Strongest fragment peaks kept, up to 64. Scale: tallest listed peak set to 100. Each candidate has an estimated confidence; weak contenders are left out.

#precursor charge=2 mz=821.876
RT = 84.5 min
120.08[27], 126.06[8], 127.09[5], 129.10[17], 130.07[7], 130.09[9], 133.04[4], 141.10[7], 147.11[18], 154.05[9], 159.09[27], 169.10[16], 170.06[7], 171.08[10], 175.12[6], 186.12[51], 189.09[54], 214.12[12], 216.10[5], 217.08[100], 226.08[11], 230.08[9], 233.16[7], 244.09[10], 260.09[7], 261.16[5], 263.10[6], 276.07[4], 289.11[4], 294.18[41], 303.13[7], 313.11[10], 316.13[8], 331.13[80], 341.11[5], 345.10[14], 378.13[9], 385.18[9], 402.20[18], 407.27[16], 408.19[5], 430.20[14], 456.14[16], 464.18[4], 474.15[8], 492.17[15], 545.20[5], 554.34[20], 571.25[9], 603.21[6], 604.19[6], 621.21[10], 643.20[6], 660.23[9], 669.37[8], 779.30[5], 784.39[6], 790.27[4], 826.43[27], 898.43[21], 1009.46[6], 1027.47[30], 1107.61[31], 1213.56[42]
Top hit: SENVWENDDFIFK (firm, 99%)
Mods: none
Formula: C75H103N17O25
Calculated mass: 1641.7311 Da
Intensity explained: 75%
Bonds covered: 11 of 12
Peak labels:
120.08  imm(F)
129.10  y1-H2O
130.09  y1-NH3
147.11  y1
159.09  imm(W)
186.12  internal NV-CO
189.09  a2
214.12  internal NV
216.10  internal EN-CO
217.08  b2
226.08  internal EN-H2O
230.08  internal ND
233.16  internal FI-CO
244.09  internal EN
261.16  internal FI
263.10  internal DF
294.18  y2
303.13  a3
313.11  b3-H2O
316.13  internal WE
331.13  b3
345.10  internal NDD
378.13  internal DDF
402.20  a4
407.27  y3
430.20  b4
474.15  internal ENDD
492.17  internal NDDF
545.20  internal WEND
554.34  y4
669.37  y5
784.39  y6
898.43  y7
1009.46  y8-H2O
1027.47  y8
1213.56  y9

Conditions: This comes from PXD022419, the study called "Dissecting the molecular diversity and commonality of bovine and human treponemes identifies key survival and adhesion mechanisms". Sample details: organism: Treponema sp. T19; material: cell pellet. Proteolysis: trypsin. Instrument for these spectra: Q Exactive.